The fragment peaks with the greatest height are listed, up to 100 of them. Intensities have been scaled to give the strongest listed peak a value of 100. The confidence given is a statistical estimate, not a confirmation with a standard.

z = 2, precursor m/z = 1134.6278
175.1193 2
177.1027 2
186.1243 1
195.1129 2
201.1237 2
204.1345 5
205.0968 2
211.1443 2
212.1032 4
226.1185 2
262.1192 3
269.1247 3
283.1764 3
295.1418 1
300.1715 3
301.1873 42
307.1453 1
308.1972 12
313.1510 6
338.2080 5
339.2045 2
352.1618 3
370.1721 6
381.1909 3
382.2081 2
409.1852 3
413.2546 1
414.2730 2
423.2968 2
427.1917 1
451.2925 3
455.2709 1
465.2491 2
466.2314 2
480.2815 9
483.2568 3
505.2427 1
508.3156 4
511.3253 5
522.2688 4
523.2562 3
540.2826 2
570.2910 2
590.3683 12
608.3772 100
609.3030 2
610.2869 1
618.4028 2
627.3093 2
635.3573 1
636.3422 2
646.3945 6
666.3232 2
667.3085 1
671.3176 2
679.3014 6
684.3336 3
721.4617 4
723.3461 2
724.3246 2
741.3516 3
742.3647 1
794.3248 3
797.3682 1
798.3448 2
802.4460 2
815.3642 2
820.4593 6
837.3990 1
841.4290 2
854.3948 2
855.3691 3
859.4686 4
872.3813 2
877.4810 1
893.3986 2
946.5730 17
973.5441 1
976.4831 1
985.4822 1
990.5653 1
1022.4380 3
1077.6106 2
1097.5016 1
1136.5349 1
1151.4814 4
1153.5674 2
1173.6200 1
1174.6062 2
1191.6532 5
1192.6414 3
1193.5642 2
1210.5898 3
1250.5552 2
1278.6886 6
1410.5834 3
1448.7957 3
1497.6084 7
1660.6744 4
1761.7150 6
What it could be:
#1 [Gln->pyro-Glu]-QILLGPNTGLSGGMPGALPPLPGK, probability 99%
PTMs: cyclisation to pyroglutamate on the N-terminus | Formula: C103H170N26O29S | Explained intensity: 62% | Backbone bonds with an ion: 13 of 23 | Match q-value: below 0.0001 | Protein match: Mitochondrial import receptor subunit TOM22 homolog (Tomm22, Q9CPQ3) | Species: Mus musculus | Neutral mass: 2267.241 Da | Residues the ladder does not order: Q1-L3, P6-T8, S11-M14, P15-A17, G23-K24
Identified fragments:
204.1345,y2 +GK
301.1873,y3 +P
414.2730,y4 +L
511.3253,y5 +P
608.3772,y6 +P
721.4617,y7 +L
946.5730,y10 +PGA
1278.6886,y14
1448.7957,y16 +GL
338.2080,b3 +[Gln->pyro-Glu]-QIL
451.2925,b4 +L
508.3156,b5 +G
820.4593,b8 +PNT
877.4810,b9 +G
990.5653,b10 +L
186.1243,y2-H2O
283.1764,y3-H2O
802.4460,b8-H2O
859.4686,b9-H2O
973.5441,b10-NH3
1173.6200,b13-H2O
1174.6062,b13-NH3
423.2968,a4
195.1129,PP internal
201.1237,LS internal
211.1443,LP internal
212.1032,PN internal
226.1185,PGA internal
269.1247,GPN internal
295.1418,PNT-H2O internal
308.1972,LPP internal
313.1510,PNT internal
339.2045,PGAL internal
370.1721,GPNT internal
382.2081,LGPN internal
483.2568,PNTGL internal
570.2910,PNTGLS internal

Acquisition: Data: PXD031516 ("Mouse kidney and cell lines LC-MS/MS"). Sample organism: Mus musculus. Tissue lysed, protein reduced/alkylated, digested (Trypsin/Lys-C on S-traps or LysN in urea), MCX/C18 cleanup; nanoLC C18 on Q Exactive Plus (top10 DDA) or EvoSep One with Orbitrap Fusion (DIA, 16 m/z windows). Sample conditions: genotype: wild type. The digestion used trypsin. MS2 fragmentation method: HCD.